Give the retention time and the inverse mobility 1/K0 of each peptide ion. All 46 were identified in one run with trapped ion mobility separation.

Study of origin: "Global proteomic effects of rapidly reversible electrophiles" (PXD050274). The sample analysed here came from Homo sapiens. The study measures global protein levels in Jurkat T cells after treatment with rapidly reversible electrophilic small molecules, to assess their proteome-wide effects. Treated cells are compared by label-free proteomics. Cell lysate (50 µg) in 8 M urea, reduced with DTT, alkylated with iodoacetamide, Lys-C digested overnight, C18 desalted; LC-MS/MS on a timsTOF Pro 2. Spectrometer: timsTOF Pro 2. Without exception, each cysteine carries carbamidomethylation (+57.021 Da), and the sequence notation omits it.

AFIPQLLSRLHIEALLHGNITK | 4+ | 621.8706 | 46.1 min | 0.885
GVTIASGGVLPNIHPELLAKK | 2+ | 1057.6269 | 35.3 min | 1.273
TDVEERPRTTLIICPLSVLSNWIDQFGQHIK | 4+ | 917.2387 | 56.2 min | 1.067
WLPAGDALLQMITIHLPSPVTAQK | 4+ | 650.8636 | 55.0 min | 0.903
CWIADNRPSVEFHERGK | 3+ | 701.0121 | 25.0 min | 0.901
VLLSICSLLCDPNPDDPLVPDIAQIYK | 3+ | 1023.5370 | 55.0 min | 1.075
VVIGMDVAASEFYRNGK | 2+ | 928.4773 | 44.0 min | 1.220
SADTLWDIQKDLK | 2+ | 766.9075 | 35.7 min | 1.082
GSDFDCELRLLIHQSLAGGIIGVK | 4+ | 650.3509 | 49.3 min | 0.867
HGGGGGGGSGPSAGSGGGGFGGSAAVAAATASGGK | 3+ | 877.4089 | 24.9 min | 1.120
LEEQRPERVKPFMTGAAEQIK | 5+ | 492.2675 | 24.8 min | 0.830
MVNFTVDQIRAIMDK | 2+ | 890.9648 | 41.2 min | 1.106
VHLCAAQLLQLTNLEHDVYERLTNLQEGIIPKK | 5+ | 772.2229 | 50.0 min | 0.973
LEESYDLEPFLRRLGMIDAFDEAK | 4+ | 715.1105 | 48.3 min | 0.919
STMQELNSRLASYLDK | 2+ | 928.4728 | 36.8 min | 1.153
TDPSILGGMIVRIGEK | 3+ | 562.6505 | 40.0 min | 0.885
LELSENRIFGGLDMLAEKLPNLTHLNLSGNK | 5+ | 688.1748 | 49.0 min | 0.946
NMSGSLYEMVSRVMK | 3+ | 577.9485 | 43.0 min | 0.870
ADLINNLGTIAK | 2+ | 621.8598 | 52.2 min | 0.913
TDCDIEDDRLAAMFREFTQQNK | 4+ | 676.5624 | 42.5 min | 0.907
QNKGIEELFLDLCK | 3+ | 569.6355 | 41.3 min | 0.835
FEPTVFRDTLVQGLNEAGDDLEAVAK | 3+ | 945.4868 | 48.8 min | 1.033
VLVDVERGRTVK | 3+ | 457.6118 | 20.1 min | 0.756
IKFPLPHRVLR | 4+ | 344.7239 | 25.9 min | 0.714
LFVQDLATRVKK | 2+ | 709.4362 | 28.4 min | 1.021
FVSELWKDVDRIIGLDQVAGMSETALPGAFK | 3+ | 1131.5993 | 53.1 min | 1.124
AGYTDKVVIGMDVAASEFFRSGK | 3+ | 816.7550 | 43.3 min | 1.090
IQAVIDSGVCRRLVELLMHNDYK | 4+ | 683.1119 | 43.0 min | 0.905
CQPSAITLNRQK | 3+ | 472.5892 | 19.6 min | 0.820
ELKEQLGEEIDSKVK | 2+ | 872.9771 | 26.0 min | 1.129
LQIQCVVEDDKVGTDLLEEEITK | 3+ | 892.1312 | 42.0 min | 0.993
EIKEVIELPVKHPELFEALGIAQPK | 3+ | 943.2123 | 41.0 min | 1.015
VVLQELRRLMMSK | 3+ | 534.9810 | 36.0 min | 0.802
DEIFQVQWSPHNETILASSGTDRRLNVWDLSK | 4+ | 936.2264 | 41.0 min | 1.012
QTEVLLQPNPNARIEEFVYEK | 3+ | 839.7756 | 37.2 min | 0.982
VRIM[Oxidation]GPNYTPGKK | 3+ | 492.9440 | 18.9 min | 0.801
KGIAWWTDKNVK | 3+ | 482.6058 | 26.7 min | 0.793
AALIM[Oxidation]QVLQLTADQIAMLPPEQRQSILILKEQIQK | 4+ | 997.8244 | 54.2 min | 1.165
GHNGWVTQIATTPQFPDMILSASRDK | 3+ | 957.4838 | 40.5 min | 1.013
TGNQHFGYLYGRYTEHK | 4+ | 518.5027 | 23.3 min | 0.761
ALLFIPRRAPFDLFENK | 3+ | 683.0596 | 42.1 min | 0.918
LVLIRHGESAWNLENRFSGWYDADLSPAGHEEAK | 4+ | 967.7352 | 36.9 min | 1.128
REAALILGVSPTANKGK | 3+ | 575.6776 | 25.4 min | 0.918
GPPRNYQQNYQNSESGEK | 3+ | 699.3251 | 16.1 min | 0.846
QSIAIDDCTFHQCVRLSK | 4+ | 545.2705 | 28.2 min | 0.836
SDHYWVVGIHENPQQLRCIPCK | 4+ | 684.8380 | 30.1 min | 0.947